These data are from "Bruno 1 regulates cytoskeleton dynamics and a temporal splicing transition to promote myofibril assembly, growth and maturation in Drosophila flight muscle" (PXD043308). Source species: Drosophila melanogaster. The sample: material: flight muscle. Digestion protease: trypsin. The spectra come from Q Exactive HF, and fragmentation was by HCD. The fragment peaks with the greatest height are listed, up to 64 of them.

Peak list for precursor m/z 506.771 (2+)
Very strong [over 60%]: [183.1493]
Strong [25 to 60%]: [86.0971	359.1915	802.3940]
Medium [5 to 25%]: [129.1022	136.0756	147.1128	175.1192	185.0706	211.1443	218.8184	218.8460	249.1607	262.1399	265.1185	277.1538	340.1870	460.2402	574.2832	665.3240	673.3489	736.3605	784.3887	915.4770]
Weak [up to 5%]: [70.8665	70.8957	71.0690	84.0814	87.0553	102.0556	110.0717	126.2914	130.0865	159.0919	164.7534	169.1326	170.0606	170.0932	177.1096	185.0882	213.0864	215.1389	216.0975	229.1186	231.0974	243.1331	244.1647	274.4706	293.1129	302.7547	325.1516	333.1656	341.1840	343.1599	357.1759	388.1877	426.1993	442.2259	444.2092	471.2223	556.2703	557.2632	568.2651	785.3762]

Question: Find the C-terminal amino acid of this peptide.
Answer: K, that is, lysine.

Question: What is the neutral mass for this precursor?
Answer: Evaluating 2 × (m/z − 1.00728) gives 1011.527 Da.

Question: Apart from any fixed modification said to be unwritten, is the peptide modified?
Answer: No reportable modification.

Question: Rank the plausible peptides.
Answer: PIEVNTPDK - 99%

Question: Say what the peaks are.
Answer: 183.1493: a2, 359.1915: y3, 802.3940: y7, 86.0971: immonium L/I, 211.1443: b2, 673.3489: y6, 915.4770: y8, 340.1870: b3, 784.3887: y7-H2O, 460.2402: y4, 147.1128: y1, 129.1022: y1-H2O, 574.2832: y5, 262.1399: y2, 341.1840: y3-H2O, 84.0814: immonium K-NH3, 216.0975: int. NT, 130.0865: y1-NH3, 243.1331: int. IE, 442.2259: y4-H2O, 213.0864: int. PD, 215.1389: int. IE-CO, 444.2092: int. EVNT, 325.1516: int. EVN-H2O, 556.2703: y5-H2O, 343.1599: int. EVN, 87.0553: immonium N, 102.0556: immonium E, 229.1186: int. EV

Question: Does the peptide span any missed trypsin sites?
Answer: No missed sites.